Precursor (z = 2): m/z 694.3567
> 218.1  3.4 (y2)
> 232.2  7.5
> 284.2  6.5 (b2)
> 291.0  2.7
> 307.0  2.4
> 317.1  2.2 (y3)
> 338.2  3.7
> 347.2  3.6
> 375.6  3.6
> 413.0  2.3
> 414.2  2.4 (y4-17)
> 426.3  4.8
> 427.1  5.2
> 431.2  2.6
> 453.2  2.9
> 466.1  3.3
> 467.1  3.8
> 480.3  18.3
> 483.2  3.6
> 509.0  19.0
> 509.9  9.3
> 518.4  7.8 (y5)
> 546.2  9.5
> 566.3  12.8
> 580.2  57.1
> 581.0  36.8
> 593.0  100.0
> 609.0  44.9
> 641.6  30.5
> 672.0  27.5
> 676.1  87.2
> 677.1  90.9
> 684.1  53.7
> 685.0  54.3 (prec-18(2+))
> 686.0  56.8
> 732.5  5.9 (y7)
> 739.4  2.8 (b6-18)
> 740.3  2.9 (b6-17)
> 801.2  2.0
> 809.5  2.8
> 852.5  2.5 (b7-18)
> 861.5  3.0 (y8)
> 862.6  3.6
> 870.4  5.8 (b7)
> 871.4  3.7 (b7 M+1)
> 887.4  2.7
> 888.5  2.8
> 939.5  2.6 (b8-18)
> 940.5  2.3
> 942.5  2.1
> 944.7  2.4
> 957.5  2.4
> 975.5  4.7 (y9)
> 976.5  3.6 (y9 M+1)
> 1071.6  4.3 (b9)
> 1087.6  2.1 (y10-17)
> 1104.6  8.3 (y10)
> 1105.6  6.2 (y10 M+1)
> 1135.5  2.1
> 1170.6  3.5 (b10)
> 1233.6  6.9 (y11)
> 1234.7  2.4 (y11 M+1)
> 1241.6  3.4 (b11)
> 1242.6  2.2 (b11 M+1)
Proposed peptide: [Delta:H(2)C(2)]-KEENETISNVAK (confidence 0.85)
Modified residues: an acetaldehyde adduct on the N-terminus
Monoisotopic mass: 1386.6991 Da
Error: -0.2 ppm
Share of listed intensity explained: 17%
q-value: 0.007
From protein: Transcription regulatory protein SNF2 (SNF2, P22082)
Protein positions: 392-403
Observed mass: 1386.699 Da
Order taken from the database: T6-I7, S8-N9

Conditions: This sample is of Saccharomyces cerevisiae origin. Conditions of this sample: material: Snf2-GFP affinity purification; extract: GFP nanobody pull-down, in-gel trypsin digest. Proteins were subjected to digestion with trypsin. Spectra from Orbitrap Fusion. Expect fragment mass errors of up to 0.5 m/z.